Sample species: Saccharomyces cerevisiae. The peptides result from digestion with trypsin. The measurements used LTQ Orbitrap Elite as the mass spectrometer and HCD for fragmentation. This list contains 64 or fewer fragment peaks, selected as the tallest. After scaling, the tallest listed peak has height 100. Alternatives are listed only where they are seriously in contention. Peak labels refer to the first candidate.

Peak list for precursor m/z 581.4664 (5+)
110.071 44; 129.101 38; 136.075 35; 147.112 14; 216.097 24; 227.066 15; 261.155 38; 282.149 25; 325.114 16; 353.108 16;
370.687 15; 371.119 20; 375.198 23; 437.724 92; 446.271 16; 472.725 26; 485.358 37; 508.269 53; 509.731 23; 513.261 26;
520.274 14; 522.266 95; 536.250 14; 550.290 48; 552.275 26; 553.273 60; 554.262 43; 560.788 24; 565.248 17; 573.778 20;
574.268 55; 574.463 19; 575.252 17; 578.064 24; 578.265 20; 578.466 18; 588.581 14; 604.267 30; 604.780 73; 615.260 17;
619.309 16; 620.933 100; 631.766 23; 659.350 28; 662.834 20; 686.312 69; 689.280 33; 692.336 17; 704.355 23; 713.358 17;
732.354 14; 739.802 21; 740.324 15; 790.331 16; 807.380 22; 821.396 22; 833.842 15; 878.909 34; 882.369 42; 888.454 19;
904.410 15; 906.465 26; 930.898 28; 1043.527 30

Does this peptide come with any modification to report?
No reportable modification.

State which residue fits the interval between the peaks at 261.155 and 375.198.
gap=114.043; residue=asparagine (N); residue mass=114.043

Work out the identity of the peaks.
147.112: y_1 +K | 261.155: y_3 +GG | 375.198: y_4 +N | 604.267: y_6 +ND | 904.410: y_9 +GDK | 509.731: y_10^2 +N | 631.766: y_12^2 +DE | 689.280: y_13^2 +D | 739.802: y_14^2 +T | 790.331: y_15^2 +T | 833.842: y_16^2 +S | 882.369: y_17^2 +P | 588.581: y_17^3 | 930.898: y_18^2 +P | 620.933: y_18^3 | 282.149: b_4^2 | 692.336: b_5 +E | 906.465: b_7 +IT | 1043.527: b_8 +H | 522.266: b_8^2 | 662.834: b_11^2 +PPS | 713.358: b_12^2 +T | 821.396: b_14^2 +TD | 878.909: b_15^2 +D | 686.312: b_18^3 +ENG | 129.101: y_1-H2O | 565.248: y_11-H2O^2 | 888.454: b_7-H2O | 513.261: b_8-H2O^2 | 704.355: b_12-H2O^2 | 578.064: prec-NH3^5 | 110.071: imm(H) | 136.075: imm(Y) | 578.265: prec-NH3^5 13C | 578.466: prec-NH3^5 13C2

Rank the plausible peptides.
RKYDEITHPPSTTDDENGDKNDNGGK
Confidence in the match: near certain